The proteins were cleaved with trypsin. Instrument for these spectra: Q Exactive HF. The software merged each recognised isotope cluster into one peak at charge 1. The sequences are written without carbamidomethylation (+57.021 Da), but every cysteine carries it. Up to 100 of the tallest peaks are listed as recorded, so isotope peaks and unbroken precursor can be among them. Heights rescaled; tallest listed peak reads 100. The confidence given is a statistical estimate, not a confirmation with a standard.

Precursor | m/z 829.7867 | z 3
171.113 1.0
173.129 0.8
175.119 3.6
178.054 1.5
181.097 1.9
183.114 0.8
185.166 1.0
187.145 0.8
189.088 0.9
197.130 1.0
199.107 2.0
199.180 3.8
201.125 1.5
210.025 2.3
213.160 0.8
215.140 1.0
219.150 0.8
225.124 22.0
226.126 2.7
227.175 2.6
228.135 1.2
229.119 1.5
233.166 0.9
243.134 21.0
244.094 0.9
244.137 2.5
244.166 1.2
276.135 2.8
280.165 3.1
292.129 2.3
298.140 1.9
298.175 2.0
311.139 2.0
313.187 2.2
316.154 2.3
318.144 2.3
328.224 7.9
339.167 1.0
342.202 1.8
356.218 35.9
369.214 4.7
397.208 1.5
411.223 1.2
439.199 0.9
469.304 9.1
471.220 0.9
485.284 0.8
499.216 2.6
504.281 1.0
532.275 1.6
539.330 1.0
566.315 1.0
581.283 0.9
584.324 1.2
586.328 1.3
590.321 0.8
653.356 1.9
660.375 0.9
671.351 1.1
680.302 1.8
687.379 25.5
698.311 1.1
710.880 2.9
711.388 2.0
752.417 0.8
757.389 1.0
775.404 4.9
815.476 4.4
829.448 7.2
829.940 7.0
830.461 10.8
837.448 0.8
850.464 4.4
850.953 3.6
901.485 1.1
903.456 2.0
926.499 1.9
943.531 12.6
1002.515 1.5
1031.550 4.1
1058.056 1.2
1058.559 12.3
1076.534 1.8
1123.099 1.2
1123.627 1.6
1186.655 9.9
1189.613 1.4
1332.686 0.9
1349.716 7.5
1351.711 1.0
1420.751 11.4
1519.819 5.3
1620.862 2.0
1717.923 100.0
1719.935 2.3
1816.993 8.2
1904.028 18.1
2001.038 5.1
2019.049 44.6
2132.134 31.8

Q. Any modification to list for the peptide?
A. Yes. Reportable: acetylation on the N-terminus.

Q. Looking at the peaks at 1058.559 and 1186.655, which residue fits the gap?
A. The distance between the peaks is 128.096, which fits the residue mass of lysine (K), 128.095.

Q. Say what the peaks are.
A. VA internal = 171.113, TV-CO internal = 173.129, y1 = 175.119, PT-H2O internal = 181.097, TV-H2O internal = 183.114, TS internal = 189.088, VP internal = 197.130, PT internal = 199.107, LL-CO internal = 199.180, TV internal = 201.125, a2 = 215.140, b2-H2O = 225.124, b2-H2O iso1 = 226.126, LL internal = 227.175, ID internal = 229.119, b2 = 243.134, DQ internal = 244.094, b2 iso1 = 244.137, VPT-H2O internal = 280.165, VPT internal = 298.175, a3 = 328.224, LID internal = 342.202, b3 = 356.218, PTVA internal = 369.214, b4 = 469.304, PTVAY internal = 532.275, b5-H2O = 566.315, b5 = 584.324, y6 = 590.321, b6-H2O = 653.356, PTVAYK internal = 660.375, y7 = 687.379, y13^2 = 710.880, y20^3 = 711.388, b7-H2O = 752.417, y8 = 815.476, y16-H2O^2 = 850.464, y16-NH3^2 = 850.953, y9-NH3 = 926.499, y9 = 943.531, y20-NH3^2 = 1058.056, y10 = 1058.559, y11 = 1186.655, y12-NH3 = 1332.686, y12 = 1349.716, y13 = 1420.751, y14 = 1519.819, y15 = 1620.862, y16 = 1717.923, y17 = 1816.993, y18 = 1904.028, y19-H2O = 2001.038, y19 = 2019.049, y20 = 2132.134

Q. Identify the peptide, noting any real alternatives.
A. [+42.0106]-SLLIDSVPTVAYKDQKPGTSGLR
Conf.: very strong, 99%